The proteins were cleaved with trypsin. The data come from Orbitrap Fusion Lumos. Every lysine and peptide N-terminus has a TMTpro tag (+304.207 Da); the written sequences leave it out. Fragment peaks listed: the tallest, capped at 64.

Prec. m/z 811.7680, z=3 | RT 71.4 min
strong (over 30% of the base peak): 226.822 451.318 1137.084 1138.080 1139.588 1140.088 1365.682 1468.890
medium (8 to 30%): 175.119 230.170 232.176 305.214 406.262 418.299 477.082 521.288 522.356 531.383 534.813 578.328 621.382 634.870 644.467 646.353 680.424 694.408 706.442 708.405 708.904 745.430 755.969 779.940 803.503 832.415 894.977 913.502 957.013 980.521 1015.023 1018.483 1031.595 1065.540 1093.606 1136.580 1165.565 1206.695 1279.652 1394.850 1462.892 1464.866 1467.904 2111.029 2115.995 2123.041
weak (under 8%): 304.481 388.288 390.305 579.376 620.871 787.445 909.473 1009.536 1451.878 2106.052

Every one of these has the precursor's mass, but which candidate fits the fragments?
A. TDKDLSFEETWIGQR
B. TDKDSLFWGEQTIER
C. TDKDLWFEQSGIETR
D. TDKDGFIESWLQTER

B

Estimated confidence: 99%
Assignments: 175.12 (y1 +R) | 646.35 (y5) | 832.42 (y7 +GE) | 1165.57 (y9 +FW) | 1365.68 (y11 +SL) | 957.01 (y13^2 +KD) | 406.26 (b1 +T) | 521.29 (b2 +D) | 534.81 (b4^2 +KD) | 578.33 (b5^2 +S) | 634.87 (b6^2 +L) | 708.41 (b7^2 +F) | 305.21 (intact tag) | 708.90 (b7^2+i)
Probable second peptide in the scan: LLIEEEAAK/2 at m/z 812.49, with 451.32 (y1) | 522.36 (y2) | 531.38 (b2) | 644.47 (b3) | 980.52 (y6) | 1031.60 (b6) | 1093.61 (y7) | 1206.70 (y8)